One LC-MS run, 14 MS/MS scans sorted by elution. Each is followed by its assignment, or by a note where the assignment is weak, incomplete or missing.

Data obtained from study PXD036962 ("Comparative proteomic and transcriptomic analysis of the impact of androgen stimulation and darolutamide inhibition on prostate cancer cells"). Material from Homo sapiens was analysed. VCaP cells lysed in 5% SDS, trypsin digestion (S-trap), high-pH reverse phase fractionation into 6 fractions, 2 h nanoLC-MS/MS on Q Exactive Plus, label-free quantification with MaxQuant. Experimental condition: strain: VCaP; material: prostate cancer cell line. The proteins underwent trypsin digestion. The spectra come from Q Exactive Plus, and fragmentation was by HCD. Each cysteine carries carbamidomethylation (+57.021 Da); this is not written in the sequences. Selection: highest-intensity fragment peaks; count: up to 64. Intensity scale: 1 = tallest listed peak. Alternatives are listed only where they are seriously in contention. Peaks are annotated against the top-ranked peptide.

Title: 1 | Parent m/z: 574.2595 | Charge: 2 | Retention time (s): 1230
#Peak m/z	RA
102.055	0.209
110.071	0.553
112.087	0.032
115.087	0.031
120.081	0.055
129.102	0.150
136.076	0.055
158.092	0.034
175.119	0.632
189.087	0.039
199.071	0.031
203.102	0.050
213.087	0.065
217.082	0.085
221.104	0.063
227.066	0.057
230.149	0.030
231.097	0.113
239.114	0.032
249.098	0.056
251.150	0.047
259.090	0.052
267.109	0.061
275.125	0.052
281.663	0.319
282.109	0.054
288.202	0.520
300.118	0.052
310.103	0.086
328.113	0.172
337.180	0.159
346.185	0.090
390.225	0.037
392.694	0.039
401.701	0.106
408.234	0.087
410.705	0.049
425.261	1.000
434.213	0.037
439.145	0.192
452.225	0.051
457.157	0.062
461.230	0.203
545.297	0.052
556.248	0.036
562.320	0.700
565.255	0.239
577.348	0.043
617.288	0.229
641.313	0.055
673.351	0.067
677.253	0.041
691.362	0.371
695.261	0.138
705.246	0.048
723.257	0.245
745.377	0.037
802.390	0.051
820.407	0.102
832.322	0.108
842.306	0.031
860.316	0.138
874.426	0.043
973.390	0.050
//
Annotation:
425.26 y3
562.32 y4
175.12 y1
110.07 imm H
288.20 y2
691.36 y5
281.66 y4^2
723.26 b6
565.26 prec-H2O^2
102.06 a1
461.23 y7^2
439.15 b4-H2O
328.11 b3
337.18 y5-H2O^2
860.32 b7
695.26 a6
231.10 TE internal
832.32 a7
401.70 y6-H2O^2
820.41 y6
346.19 y5^2
408.23 y3-NH3
310.10 b3-H2O
673.35 y5-H2O
213.09 TE-H2O internal
457.16 b4
267.11 EH internal
227.07 b2
249.10 EH-H2O internal
275.13 HH internal
259.09 EE internal
545.30 y4-NH3
300.12 a3
802.39 y6-H2O
452.23 y7-H2O^2
203.10 TE-CO internal
410.71 y6^2
705.25 b6-H2O
251.15 HL internal
158.09 y1-NH3
112.09 imm R-NH3
239.11 EH-CO internal
842.31 b7-H2O
199.07 a2
Proposed peptide: ED[-18.0106]TEEHHLR (more likely than not, 70%); alternatively E[-18.0106]DTEEHHLR (less likely, 15%); alternatively EDT[-18.0106]EEHHLR (less likely, 5%)
These differ only in where the modification sits.
Neutral mass: 1146.504 Da

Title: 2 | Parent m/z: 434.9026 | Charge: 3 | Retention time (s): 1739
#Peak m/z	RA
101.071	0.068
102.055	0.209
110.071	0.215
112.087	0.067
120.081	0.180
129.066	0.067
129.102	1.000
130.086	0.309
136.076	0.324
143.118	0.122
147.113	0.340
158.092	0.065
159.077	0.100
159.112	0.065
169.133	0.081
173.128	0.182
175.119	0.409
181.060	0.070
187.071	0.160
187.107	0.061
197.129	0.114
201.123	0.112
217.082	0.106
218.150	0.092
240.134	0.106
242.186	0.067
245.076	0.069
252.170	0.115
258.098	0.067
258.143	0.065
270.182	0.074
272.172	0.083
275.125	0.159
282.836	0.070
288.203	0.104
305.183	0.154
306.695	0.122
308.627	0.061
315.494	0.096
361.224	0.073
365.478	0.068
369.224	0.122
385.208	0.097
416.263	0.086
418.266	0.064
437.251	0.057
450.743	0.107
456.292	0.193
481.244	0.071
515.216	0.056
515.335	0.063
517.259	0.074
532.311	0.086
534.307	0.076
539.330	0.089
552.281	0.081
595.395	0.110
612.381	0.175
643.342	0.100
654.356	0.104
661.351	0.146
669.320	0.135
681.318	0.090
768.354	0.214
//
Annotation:
129.10 a1
147.11 y1
130.09 y1-NH3
102.06 imm E
305.18 y3
661.35 y6
252.17 b2-H2O
201.12 y2-NH3
450.74 y8-H2O^2
643.34 y6-H2O
385.21 b3
218.15 y2
532.31 y5
270.18 b2
517.26 y9^2
242.19 a2
258.14 y5-NH3^2
418.27 y4
Proposed peptide: [+27.9949]-KLDEKENLSAK (more likely than not, 70%); alternatively K[+27.9949]LDEKENLSAK (less likely, 15%)
These differ only in where the modification sits.
Neutral mass: 1301.686 Da

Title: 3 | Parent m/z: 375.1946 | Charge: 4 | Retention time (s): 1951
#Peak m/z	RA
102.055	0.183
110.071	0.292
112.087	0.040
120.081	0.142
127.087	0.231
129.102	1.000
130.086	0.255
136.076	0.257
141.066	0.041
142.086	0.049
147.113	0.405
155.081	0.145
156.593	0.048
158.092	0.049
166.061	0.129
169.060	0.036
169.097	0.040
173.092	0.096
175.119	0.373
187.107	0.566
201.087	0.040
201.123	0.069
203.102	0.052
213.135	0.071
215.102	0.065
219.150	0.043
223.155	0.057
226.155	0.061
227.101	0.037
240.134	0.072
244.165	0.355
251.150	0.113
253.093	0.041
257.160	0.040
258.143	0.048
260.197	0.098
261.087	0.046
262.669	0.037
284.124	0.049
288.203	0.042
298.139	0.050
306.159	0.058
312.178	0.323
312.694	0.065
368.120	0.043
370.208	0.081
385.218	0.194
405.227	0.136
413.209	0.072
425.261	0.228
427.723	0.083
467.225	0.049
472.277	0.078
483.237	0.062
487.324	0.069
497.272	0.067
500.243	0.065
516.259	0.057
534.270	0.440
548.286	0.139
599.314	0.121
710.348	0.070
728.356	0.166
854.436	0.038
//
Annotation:
129.10 y1-H2O
147.11 y1
244.17 y4^2
110.07 imm H
130.09 y1-NH3
102.06 a1
260.20 y2
427.72 y7^2
370.21 y6^2
487.32 y4
497.27 b5-H2O
312.69 y5^2
483.24 y8-H2O^2
258.14 b5^2
368.12 N[+0.9840]DH internal
854.44 y7
169.06 b2-H2O
Proposed peptide: EGVKTEN[+0.9840]DHINLK (almost certain, 98%)
Molecular formula: C63H104N18O24
Error: +1.5 ppm
Backbone bonds with an ion: 7 of 12
Neutral mass: 1496.749 Da

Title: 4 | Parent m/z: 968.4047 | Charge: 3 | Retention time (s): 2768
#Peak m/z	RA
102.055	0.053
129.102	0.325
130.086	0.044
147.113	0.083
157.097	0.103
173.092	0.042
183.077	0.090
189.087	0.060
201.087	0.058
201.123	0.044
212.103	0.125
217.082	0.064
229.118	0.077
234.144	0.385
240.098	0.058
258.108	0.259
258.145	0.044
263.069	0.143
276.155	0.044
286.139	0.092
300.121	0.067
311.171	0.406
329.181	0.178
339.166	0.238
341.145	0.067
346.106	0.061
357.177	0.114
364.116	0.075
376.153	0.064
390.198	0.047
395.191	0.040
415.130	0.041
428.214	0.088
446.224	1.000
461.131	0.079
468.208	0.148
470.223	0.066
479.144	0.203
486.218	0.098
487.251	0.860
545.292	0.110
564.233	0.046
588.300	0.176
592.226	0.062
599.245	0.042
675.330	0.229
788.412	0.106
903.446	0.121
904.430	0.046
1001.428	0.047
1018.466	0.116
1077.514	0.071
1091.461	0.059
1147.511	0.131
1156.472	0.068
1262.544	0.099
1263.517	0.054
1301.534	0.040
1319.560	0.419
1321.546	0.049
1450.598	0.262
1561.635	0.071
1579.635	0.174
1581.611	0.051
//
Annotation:
446.22 y4
234.14 y2
129.10 y1-H2O
479.14 b4
545.29 y5
428.21 y4-H2O
147.11 y1
461.13 b4-H2O
364.12 b3
300.12 b3-CH4SO
217.08 b2
376.15 M[+15.9949]DL internal
592.23 b5
346.11 b3-H2O
189.09 a2
1091.46 y20^2
102.06 imm E
564.23 a5
130.09 y1-NH3
1301.53 y12-NH3
Proposed peptide: DTM[+15.9949]DLESSSSEEEKEDDDDALVPDSK as its M+1 isotope (highly likely, 90%)
Molecular formula: C114H180N28O58S
Backbone bonds with an ion: 9 of 25
Neutral mass: 2902.192 Da (M+1 peak)

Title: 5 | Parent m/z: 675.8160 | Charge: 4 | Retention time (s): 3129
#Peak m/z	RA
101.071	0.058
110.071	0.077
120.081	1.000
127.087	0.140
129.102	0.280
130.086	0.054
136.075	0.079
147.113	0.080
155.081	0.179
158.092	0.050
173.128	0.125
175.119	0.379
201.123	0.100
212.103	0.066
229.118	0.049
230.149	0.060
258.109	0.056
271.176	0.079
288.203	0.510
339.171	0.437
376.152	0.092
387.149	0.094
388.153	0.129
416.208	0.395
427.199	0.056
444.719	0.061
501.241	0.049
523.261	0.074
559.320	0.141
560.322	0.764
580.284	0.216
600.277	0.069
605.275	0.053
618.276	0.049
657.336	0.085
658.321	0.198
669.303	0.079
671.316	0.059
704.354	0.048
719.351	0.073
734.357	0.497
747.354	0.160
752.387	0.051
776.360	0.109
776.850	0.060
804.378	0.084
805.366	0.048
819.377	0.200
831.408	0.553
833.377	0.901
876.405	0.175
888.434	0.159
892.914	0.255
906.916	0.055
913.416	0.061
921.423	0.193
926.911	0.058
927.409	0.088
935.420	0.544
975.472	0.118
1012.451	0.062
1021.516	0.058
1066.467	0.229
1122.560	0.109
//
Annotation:
120.08 imm F
833.38 b18^2
831.41 y8
935.42 b20^2
734.36 y7
339.17 y6^2
416.21 y8^2
175.12 y1
580.28 y5
155.08 GP internal
888.43 y9
127.09 GP-CO internal
776.36 b17^2
927.41 b20-NH3^2 M+1
523.26 y4
212.10 GPG internal
1012.45 b22^2
444.72 y9^2
671.32 prec-H2O^4
926.91 b20-NH3^2
906.92 b19^2
158.09 y1-NH3
704.35 b7
Proposed peptide: SGR[+28.0313]GGNFGFGDSRGGGGNFGPGPGSNFR (less likely, 30%); alternatively SGRGGNFGFGDSR[+28.0313]GGGGNFGPGPGSNFR (less likely, 5%)
These differ only in where the modification sits.
Neutral mass: 2699.235 Da

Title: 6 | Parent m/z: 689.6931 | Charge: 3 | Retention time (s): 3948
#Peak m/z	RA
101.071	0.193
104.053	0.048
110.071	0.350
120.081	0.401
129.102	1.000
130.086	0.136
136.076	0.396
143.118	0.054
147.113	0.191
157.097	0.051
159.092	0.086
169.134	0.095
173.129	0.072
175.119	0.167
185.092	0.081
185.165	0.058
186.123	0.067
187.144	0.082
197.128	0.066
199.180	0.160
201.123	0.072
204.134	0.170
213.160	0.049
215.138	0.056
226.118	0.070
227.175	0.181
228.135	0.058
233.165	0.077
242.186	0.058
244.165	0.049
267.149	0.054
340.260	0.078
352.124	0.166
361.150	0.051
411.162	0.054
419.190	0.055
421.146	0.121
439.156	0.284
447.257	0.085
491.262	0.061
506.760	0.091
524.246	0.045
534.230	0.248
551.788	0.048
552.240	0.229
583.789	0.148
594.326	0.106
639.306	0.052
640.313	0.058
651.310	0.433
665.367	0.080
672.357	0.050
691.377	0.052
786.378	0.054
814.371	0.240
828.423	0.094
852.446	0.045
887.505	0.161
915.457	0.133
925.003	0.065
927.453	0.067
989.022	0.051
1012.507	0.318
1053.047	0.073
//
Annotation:
129.10 y1-H2O
651.31 b6
120.08 imm F
136.08 imm Y
110.07 imm H
1012.51 y10
439.16 b4
534.23 b5-H2O
814.37 b7
552.24 b5
147.11 y1
204.13 y2
352.12 b3
130.09 y1-NH3
915.46 y9
421.15 b4-H2O
594.33 y6
828.42 y8
506.76 y10^2
447.26 y5
185.09 PS internal
665.37 y7
201.12 SI internal
173.13 SI-CO internal
927.45 b8
186.12 y2-H2O
185.17 IV-CO internal
242.19 LK internal
419.19 PSYA internal
411.16 a4
786.38 a7
157.10 VG internal
213.16 IV internal
524.25 a5
Proposed peptide: [+27.9949]-GEHSIVYLKPSYAFGSVGK (highly likely, 90%)
Molecular formula: C96H143N23O28
Error: +4.9 ppm
Backbone bonds with an ion: 14 of 18
Neutral mass: 2066.057 Da

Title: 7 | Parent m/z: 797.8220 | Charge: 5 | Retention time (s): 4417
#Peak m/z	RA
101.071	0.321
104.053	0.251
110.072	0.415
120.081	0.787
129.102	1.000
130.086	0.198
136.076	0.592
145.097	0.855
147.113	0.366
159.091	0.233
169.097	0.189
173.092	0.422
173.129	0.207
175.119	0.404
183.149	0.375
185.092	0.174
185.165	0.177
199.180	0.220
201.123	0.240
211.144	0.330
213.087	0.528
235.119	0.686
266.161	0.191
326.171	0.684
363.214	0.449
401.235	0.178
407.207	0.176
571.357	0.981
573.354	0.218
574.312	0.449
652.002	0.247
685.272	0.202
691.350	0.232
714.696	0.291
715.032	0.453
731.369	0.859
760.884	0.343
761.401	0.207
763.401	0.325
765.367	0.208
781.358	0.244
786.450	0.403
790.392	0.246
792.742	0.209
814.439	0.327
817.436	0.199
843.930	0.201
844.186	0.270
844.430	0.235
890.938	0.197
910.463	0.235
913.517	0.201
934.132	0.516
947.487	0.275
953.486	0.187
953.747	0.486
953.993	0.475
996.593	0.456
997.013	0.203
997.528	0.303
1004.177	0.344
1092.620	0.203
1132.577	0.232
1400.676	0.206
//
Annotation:
571.36 y5
731.37 y13-NH3^2
145.10 a2
120.08 imm F
326.17 PDL internal
136.08 imm Y
934.13 y25^3
574.31 y10^2
363.21 PHK internal
173.09 b2
110.07 imm H
175.12 y1
1004.18 y27^3
814.44 y7
101.07 imm Q
104.05 imm M
652.00 y17^3
573.35 PHKPL internal
1400.68 y25^2
913.52 y8
Proposed peptide: TAPDLLPHKPLPASAYIEDGRFDLSMPHVQDPSLVR as its M+2 isotope (highly likely, 90%)
Molecular formula: C179H280N48O53S
Backbone bonds with an ion: 9 of 35
Neutral mass: 3984.074 Da (M+2 peak)

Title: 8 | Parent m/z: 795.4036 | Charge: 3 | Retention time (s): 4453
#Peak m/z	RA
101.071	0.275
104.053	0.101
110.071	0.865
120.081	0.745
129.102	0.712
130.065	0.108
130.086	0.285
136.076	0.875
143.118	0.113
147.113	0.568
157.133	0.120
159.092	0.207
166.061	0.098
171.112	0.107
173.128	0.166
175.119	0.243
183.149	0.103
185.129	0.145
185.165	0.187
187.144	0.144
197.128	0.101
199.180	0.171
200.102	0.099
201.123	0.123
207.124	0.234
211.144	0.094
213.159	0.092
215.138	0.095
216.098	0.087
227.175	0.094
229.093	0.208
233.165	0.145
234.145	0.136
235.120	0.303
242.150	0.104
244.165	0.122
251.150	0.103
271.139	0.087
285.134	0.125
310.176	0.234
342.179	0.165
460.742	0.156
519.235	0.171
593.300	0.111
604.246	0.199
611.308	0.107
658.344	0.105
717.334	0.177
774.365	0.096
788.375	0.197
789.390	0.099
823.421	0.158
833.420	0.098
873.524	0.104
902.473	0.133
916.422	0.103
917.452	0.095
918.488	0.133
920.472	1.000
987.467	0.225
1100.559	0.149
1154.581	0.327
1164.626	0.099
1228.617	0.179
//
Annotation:
920.47 y8
136.08 imm Y
110.07 imm H
120.08 imm F
129.10 y1-H2O
147.11 y1
1154.58 y10
235.12 PH internal
130.09 y1-NH3
101.07 imm Q
207.12 PH-CO internal
310.18 y2
987.47 b9
604.25 b5
788.38 b7
1228.62 b11
717.33 b6
173.13 SL-CO internal
823.42 y7
460.74 y8^2
1100.56 b10
185.13 IA internal
902.47 y8-H2O
918.49 y17^2
285.13 FH internal
201.12 SL internal
157.13 IA-CO internal
143.12 GI-CO internal
171.11 GI internal
658.34 y18^3
242.15 LQ internal
916.42 b8
200.10 AQ internal
789.39 y14-NH3^2
833.42 y15^2
271.14 AQA internal
Proposed peptide: FDFHGIAQALQPHPPESSLYK as its M+2 isotope (almost certain, 99%)
Molecular formula: C111H160N28O31
Backbone bonds with an ion: 13 of 20
Neutral mass: 2383.189 Da (M+2 peak)

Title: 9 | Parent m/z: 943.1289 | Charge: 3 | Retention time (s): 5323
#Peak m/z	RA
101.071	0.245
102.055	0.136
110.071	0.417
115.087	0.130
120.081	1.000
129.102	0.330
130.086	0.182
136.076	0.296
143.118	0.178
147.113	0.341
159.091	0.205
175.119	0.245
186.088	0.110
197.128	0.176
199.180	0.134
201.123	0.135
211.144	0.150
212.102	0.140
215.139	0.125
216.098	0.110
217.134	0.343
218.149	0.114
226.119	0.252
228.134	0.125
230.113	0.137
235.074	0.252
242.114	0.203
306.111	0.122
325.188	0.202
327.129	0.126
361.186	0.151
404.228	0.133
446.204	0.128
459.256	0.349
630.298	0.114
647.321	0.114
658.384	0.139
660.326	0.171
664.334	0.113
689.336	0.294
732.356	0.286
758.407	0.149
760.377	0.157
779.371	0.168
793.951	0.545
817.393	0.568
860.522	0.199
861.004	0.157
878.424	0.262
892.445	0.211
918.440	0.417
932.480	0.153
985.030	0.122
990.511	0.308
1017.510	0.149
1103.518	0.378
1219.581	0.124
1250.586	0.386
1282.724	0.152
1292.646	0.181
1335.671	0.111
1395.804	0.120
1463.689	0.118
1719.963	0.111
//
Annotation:
120.08 imm F
817.39 y8
918.44 y9
1250.59 y12
1103.52 y11
147.11 y1
129.10 y1-H2O
990.51 b9
689.34 y6
732.36 b13^2
101.07 imm Q
159.09 imm W
242.11 b3
130.09 y1-NH3
760.38 y7
212.10 TGA-H2O internal
230.11 TGA internal
201.12 y2-NH3
404.23 y3
446.20 b5
327.13 PDN internal
1463.69 b13
218.15 y2
186.09 GAG internal
Proposed peptide: SGPFGQLFRPDNFIFGQTGAGNNWAK as its M+1 isotope (highly likely, 90%)
Molecular formula: C130H184N36O36
Backbone bonds with an ion: 13 of 25
Neutral mass: 2826.365 Da (M+1 peak)

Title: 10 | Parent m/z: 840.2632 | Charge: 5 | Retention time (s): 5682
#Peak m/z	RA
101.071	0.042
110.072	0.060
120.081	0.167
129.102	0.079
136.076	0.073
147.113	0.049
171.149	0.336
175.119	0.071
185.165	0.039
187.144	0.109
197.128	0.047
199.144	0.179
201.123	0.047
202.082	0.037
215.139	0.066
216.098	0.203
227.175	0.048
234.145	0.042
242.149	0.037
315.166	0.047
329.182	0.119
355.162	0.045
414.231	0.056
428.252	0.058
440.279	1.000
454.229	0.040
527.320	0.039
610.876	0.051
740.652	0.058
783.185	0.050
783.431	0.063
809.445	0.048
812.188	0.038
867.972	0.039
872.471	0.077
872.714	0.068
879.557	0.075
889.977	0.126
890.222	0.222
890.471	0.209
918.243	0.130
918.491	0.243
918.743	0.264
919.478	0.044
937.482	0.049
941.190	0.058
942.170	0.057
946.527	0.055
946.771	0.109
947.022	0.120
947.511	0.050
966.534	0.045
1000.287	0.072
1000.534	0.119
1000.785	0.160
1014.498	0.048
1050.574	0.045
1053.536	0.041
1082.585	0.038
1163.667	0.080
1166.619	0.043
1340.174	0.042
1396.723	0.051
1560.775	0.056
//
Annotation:
440.28 y8^2
171.15 a2
199.14 b2
120.08 imm F
329.18 SQL internal
879.56 y8
175.12 y1
110.07 imm H
428.25 VSQL internal
941.19 y26^3
414.23 b4
610.88 y11^2
315.17 VSQ internal
1050.57 b10-H2O
966.53 y18^2
101.07 imm Q
527.32 b5
242.15 IGA internal
Proposed peptide: VVSQLLAELDGLHSTQDVFVIGATNRPDLLDPALLRPGR as its M+1 isotope (about even, 55%)
Neutral mass: 4196.280 Da (M+1 peak)

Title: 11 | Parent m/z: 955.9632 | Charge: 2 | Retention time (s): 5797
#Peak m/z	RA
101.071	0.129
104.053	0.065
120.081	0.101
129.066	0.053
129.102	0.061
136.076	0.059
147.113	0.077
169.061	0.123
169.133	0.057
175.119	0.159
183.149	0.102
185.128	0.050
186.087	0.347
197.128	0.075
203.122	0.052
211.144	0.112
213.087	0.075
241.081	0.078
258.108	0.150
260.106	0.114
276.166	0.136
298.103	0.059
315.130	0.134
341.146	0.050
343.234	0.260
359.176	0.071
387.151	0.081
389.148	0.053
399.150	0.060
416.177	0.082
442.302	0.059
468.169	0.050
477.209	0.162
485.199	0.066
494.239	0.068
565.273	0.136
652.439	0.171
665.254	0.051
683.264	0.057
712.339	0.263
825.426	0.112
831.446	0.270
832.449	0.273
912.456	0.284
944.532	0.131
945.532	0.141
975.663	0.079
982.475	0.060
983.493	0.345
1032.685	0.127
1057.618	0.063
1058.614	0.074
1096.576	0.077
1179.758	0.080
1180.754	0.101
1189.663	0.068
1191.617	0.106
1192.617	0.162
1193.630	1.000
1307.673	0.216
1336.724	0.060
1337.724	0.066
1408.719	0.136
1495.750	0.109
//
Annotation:
1193.63 y10
186.09 b2
983.49 y8
912.46 y7
712.34 y5
1307.67 y11
477.21 y3-NH3
175.12 y1
258.11 QE internal
276.17 y2
565.27 y4
1408.72 y12
315.13 b3
101.07 imm Q
169.06 b2-NH3
211.14 PI internal
825.43 y6
1495.75 y13
183.15 PI-CO internal
120.08 imm F
416.18 b4
1096.58 y9
494.24 y3
485.20 b5-H2O
399.15 b4-NH3
298.10 b3-NH3
185.13 IA internal
Proposed peptide: GQETSTNPIASIFAW[+31.9898]TR (highly likely, 90%)
Molecular formula: C83H127N23O29
Error: -2.7 ppm
Backbone bonds with an ion: 15 of 16
Neutral mass: 1909.912 Da

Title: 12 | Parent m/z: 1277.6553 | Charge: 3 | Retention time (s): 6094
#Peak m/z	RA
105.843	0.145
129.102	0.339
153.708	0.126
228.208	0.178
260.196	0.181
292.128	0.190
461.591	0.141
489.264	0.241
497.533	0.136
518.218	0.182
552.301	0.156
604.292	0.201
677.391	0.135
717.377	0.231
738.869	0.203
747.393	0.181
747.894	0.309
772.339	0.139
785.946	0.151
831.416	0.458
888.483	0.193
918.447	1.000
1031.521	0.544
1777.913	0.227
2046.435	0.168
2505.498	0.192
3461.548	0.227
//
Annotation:
918.45 y9
1031.52 y10
831.42 y8
129.10 y1-H2O
747.89 b13^2 M+1
489.26 y4
717.38 y6
738.87 b13-NH3^2
604.29 y5
888.48 b8
292.13 YQ internal
747.39 b13^2
260.20 y2
552.30 b10^2
Proposed peptide: KAAIQTFQNTYQVLAVTFNDTSDQIISGGIDNDIK as its M+2 isotope (highly likely, 85%)
Molecular formula: C168H266N44O58
Backbone bonds with an ion: 10 of 34
Neutral mass: 3829.944 Da (M+2 peak)

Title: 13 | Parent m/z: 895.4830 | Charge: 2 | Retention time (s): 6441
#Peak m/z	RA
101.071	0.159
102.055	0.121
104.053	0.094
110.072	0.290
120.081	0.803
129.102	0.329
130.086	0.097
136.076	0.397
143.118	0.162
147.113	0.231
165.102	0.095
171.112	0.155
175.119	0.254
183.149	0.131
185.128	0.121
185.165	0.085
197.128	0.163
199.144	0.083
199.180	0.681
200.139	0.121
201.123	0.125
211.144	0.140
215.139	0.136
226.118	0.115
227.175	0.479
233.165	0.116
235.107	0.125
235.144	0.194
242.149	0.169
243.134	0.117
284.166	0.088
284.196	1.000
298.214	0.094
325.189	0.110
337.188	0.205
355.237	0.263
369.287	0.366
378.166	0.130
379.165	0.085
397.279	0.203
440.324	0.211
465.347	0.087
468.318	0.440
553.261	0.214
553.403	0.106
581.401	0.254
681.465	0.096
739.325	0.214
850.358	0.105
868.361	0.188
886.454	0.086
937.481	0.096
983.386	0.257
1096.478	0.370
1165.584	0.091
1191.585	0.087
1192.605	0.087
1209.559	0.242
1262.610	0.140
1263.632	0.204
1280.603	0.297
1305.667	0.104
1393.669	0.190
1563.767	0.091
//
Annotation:
284.20 b3
199.18 a2
227.18 b2
1096.48 y9
369.29 a4
129.10 y1-H2O
1280.60 y11
983.39 y8
581.40 b6
1209.56 y10
147.11 y1
553.26 y4
739.33 y6
337.19 y2
397.28 b4
1393.67 y12
868.36 y7
143.12 LG-CO internal
171.11 LG internal
185.13 LA internal
102.06 imm E
553.40 a6
850.36 y7-H2O
130.09 y1-NH3
298.21 ILA internal
Proposed peptide: ILGILALIDEGETDW[+3.9949]K (highly likely, 90%)
Molecular formula: C81H132N18O27
Error: +0.3 ppm
Backbone bonds with an ion: 12 of 15
Neutral mass: 1788.951 Da

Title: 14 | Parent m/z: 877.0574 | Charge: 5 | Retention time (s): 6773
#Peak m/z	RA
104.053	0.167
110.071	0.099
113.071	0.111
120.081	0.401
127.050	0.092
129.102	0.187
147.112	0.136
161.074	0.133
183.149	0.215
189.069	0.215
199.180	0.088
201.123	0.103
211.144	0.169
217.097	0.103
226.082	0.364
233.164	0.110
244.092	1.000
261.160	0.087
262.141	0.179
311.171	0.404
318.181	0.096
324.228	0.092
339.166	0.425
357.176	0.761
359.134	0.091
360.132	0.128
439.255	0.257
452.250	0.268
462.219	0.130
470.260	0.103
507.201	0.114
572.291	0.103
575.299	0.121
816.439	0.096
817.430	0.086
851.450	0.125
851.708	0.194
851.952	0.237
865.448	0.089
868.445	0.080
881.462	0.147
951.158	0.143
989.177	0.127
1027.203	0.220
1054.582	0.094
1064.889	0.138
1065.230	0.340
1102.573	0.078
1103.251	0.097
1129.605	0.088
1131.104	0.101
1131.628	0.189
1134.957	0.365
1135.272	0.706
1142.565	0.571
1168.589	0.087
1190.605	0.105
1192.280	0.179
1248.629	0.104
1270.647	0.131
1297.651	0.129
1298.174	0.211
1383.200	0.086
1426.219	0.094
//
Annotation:
244.09 b2
357.18 b3
1142.57 y10
339.17 b3-H2O
120.08 imm F
1134.96 y30^3
226.08 b2-H2O
1065.23 y28^3 M+1
452.25 b4-H2O
439.26 PLLD internal
1027.20 y27^3
183.15 PL-CO internal
189.07 GM internal
129.10 y1-H2O
262.14 y2
211.14 PL internal
104.05 imm M
881.46 y15^2
951.16 y25^3
1064.89 y28^3
147.11 y1
161.07 GM-CO internal
1270.65 y11
462.22 y4
1297.65 y22^2
360.13 GMGN internal
575.30 y5
233.16 LF-CO internal
1190.61 y20^2
201.12 IS internal
470.26 b4
816.44 y7
318.18 LFG internal
1426.22 y25^2
324.23 PLL internal
865.45 y22^3
1168.59 b11-H2O
261.16 LF internal
817.43 y14^2
1102.57 y29^3
Proposed peptide: ENILFGMGNPLLDISAVVDKDFLDKYSLKPNDQILAEDK as its M+3 isotope (more likely than not, 80%); alternatively ENILFGMGN[+0.9840]PLLDISAVVDKDFLDKYSLKPNDQILAEDK as its M+2 isotope (less likely, 20%)
A deamidated peptide is hard to tell from a heavier isotope of the unmodified one.
Neutral mass: 4380.251 Da (M+3 peak)